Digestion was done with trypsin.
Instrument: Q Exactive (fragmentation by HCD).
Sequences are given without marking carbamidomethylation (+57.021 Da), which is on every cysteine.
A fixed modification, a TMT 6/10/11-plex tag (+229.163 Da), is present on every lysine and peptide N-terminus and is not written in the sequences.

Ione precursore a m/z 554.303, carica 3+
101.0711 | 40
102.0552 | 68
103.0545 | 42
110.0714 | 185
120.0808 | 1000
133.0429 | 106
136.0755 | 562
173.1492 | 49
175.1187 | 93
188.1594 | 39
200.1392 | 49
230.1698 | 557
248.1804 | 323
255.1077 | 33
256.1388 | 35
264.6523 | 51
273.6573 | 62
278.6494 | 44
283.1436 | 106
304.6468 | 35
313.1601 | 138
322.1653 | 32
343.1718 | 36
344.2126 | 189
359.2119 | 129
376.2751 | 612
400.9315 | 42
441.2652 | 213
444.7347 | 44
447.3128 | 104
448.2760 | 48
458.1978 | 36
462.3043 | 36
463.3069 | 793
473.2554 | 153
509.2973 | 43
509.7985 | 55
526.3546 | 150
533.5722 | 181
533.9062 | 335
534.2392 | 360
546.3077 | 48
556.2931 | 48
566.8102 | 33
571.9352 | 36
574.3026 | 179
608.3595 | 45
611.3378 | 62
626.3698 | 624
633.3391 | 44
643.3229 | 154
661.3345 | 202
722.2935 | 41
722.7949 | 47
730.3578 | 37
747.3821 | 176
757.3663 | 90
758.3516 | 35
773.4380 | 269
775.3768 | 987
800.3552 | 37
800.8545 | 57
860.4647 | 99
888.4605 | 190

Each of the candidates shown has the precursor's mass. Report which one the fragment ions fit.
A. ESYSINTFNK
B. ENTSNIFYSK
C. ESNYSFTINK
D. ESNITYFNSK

ENTSNIFYSK, choice B. The matched b and y ions number 2 for A, 10 for B, 2 for C and 3 for D.

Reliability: high
Explained peaks: 102.0552 imm(E), 120.0808 imm(F), 136.0755 imm(Y), 230.1698 tag ion, 359.2119 b1+, 376.2751 y1+, 463.3069 y2+, 473.2554 b2+, 546.3077 a3+, 556.2931 b3-H2O+, 574.3026 b3+, 608.3595 y3-H2O+, 626.3698 y3+, 633.3391 a4+, 643.3229 b4-H2O+, 661.3345 b4+, 747.3821 a5+, 757.3663 b5-H2O+, 758.3516 b5-NH3+, 773.4380 y4+, 775.3768 b5+, 860.4647 a6+, 888.4605 b6+